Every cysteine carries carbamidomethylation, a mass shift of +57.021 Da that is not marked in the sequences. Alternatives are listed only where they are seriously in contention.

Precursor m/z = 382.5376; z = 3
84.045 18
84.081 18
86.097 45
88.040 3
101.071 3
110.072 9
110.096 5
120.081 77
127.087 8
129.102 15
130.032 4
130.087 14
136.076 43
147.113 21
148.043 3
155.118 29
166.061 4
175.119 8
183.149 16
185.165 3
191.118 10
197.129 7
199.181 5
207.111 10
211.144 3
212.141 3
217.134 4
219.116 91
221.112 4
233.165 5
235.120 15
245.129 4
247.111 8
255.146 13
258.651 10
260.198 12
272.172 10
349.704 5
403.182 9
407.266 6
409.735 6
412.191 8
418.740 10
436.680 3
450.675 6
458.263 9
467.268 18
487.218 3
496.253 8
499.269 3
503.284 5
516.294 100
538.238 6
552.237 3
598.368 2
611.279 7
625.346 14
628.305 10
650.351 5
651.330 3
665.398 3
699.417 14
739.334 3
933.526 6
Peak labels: 84.045 is a1; 84.081 is immonium K-NH3; 86.097 is immonium L/I; 88.040 is immonium D; 101.071 is immonium Q; 120.081 is immonium F; 129.102 is y1-H2O; 130.087 is y1-NH3; 147.113 is y1; 191.118 is b3^2; 197.129 is a2; 207.111 is b2-H2O; 260.198 is y2; 407.266 is y3; 496.253 is b4; 611.279 is b5; 650.351 is y5; 739.334 is b6
Top hit: [-18.0106]-ELRDDQFLK
Assignment confidence: 35%
Measured neutral mass: 1144.591 Da

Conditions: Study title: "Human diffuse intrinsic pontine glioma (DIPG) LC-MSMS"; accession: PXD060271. The sample is from Homo sapiens. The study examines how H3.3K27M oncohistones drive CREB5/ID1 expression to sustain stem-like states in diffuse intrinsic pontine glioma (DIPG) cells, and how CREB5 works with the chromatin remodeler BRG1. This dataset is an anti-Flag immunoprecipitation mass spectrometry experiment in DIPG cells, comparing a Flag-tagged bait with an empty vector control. Sample details: material: cells; extract: anti-Flag immunoprecipitation. Proteolysis was carried out with trypsin. Instrument = Q Exactive HF; fragmentation = HCD.